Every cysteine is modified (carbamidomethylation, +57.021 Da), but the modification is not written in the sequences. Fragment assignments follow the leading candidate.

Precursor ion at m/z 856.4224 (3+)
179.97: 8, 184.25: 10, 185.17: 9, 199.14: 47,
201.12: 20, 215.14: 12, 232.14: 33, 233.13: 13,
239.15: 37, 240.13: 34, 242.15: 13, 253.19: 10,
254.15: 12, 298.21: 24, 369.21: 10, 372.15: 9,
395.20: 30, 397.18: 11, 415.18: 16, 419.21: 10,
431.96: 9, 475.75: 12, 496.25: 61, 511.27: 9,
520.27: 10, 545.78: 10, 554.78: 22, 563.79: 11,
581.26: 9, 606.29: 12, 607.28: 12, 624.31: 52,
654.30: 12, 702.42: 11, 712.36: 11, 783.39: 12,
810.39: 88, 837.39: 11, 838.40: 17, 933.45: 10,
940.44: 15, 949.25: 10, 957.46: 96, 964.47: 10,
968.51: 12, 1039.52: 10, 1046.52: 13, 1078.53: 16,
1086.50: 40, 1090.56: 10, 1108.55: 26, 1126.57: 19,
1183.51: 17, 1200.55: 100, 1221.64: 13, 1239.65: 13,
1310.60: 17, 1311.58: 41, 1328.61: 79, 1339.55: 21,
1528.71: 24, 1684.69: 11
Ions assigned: y2 = 232.14, y3 = 395.20, y4 = 496.25, y5 = 624.31, y6 = 810.39, y7 = 957.46, y8 = 1086.50, y9 = 1200.55, y10 = 1328.61, y12 = 1528.71, b9 = 968.51, b10 = 1039.52, b10(2+) = 520.27, b11 = 1126.57, b11(2+) = 563.79, b12 = 1239.65, y5-H2O = 606.29, y5-NH3 = 607.28, y6-NH3(2+) = 397.18, y7-NH3 = 940.44, y9-NH3 = 1183.51, y10-H2O = 1310.60, y10-NH3 = 1311.58, y11-H2O(2+) = 712.36, b2-H2O = 239.15, b2-NH3 = 240.13, b6-NH3 = 654.30, b8-NH3 = 838.40, b8-H2O(2+) = 419.21, b9-H2O(2+) = 475.75, b10-H2O(2+) = 511.27, b11-H2O = 1108.55, b11-H2O(2+) = 554.78, b12-H2O = 1221.64, b19-NH3(2+) = 1078.53, int. SI = 201.12, int. IQ = 242.15, int. PSIA = 369.21, int. QNE = 372.15, int. PSET = 415.18
Shortlist:
* QKPSETPSIASIQNEFWQTYGR (near certain, 99%)
Elemental formula: C114H171N31O37 | Calculated mass: 2566.2452 Da | Precursor error: +0.1 ppm | Matched intensity: 79% | Source protein: Phosphoglucomutase (ASPBRDRAFT_26569, A0A1L9UWS2) | Position in protein: 398-419 | Precursor neutral mass: 2566.245 Da | Order taken from the database: Q1-I9, G21-R22

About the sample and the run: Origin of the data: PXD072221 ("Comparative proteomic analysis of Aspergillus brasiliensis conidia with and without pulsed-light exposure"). The biological material was derived from Aspergillus brasiliensis CBS 101740. Sample details: strain: CBS 101740; material: conidia; treatment: pulsed light; dose: 1.24 J/cm2. Enzyme: trypsin. The mass spectrometer was Q Exactive HF.